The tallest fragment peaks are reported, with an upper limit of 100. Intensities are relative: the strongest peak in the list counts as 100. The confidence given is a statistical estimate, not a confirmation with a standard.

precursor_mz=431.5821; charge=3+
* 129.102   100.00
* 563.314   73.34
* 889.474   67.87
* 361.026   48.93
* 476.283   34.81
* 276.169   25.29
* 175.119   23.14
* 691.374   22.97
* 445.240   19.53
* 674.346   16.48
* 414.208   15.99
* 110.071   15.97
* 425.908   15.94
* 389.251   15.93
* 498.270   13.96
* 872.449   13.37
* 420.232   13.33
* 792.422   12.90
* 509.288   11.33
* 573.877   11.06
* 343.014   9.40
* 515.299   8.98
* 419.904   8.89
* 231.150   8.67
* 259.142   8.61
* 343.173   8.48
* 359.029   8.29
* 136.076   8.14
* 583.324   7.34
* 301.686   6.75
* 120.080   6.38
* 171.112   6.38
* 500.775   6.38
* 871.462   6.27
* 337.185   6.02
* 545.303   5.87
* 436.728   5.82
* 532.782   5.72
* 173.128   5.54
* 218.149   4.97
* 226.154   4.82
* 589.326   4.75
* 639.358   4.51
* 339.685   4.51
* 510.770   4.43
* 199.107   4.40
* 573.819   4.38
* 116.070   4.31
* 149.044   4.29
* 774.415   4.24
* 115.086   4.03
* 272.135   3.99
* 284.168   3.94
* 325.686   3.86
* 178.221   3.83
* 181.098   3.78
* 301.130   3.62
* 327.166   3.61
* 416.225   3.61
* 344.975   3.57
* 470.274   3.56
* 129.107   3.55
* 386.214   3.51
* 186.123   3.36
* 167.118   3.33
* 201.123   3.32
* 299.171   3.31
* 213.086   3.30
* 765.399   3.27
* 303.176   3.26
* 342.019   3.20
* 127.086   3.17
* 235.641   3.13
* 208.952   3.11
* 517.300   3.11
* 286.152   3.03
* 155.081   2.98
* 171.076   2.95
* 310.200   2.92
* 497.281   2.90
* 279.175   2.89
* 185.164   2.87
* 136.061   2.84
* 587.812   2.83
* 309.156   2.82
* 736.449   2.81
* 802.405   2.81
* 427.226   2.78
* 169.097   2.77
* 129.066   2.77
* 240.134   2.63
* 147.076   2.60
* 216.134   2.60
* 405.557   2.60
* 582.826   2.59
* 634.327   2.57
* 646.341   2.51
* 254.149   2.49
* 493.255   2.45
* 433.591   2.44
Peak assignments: 120.080 imm F | 171.112 internal-PT-CO | 173.128 internal-SL-CO | 175.119 y1 | 181.098 internal-PT-H2O | 186.123 y3-H2O^2 | 199.107 internal-PT | 201.123 internal-SL | 226.154 internal-KP | 259.142 b2-NH3 | 276.169 b2 | 301.686 b5^2 | 309.156 internal-PTQ-H2O | 327.166 internal-PTQ | 337.185 y6-H2O^2 | 389.251 y3 | 425.908 prec-NH3^3 | 436.728 y8-NH3^2 | 445.240 y8^2 | 476.283 y4 | 500.775 b9-NH3^2 | 509.288 b9^2 | 545.303 y5-H2O | 563.314 y5 | 573.819 y10-H2O^2 | 582.826 y10^2 | 674.346 y6-NH3 | 691.374 y6 | 774.415 y7-H2O | 792.422 y7 | 871.462 y8-H2O | 872.449 y8-NH3 | 889.474 y8
Sequence: KFKPTQSSLTR (confidence 99%)
Elemental formula: C57H97N17O17
Calculated monoisotopic mass: 1291.7248 Da
Precursor error: -0.3 ppm
Explained intensity: 50%
Protein match: Zinc finger protein 638 (ZNF638, Q14966)
Taxon: Homo sapiens
Measured neutral mass: 1291.724 Da
Residues the ladder does not order: none

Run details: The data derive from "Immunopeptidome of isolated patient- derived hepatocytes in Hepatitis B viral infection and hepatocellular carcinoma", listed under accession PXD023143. The sample under study is from Homo sapiens. Recorded for this sample: extract: HLA-I bound peptides (immunoprecipitation). Digestion enzyme: none used. The instrument was Orbitrap Fusion Lumos, and the fragmentation method was HCD.